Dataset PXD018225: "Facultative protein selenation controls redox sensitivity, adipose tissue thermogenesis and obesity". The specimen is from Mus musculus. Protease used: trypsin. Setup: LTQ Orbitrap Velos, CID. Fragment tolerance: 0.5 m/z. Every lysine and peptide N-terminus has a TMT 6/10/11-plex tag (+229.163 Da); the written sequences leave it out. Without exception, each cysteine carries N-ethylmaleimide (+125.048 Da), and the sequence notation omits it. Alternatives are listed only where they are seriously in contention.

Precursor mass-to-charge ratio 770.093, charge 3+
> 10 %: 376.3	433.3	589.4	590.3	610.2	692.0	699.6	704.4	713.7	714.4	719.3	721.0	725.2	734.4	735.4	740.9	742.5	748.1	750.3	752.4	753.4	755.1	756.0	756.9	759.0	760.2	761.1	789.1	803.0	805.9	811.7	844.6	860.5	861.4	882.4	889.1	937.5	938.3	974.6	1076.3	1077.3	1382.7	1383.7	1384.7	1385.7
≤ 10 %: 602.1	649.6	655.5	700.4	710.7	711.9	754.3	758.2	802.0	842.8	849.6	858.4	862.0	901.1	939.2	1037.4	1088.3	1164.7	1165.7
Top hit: QRPYVVTFCGVN(deam)GVGK
Assignment confidence: almost certain
Not ruled out: none close
PTMs: deamidation on N12 | Elemental formula: C99[13C]8H168N24[15N]2O28S | Intensity explained: 34% | Cleavages seen: 7 of 15 | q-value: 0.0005 | Protein's organism: Mus musculus
Peak labels: 376.3: y(1) | 433.3: y(2) | 589.4: y(4) | 704.4: y(5) | 860.5: y(7) | 849.6: y(13)++ | 725.2: b(9)++ | 753.4: b(10)++ | 803.0: b(11)++ | 759.0: y(12)-H2O++ | 889.1: b(13)++ or y(14)-H2O++ | 590.3: y(4) iso1 | 861.4: y(7) iso1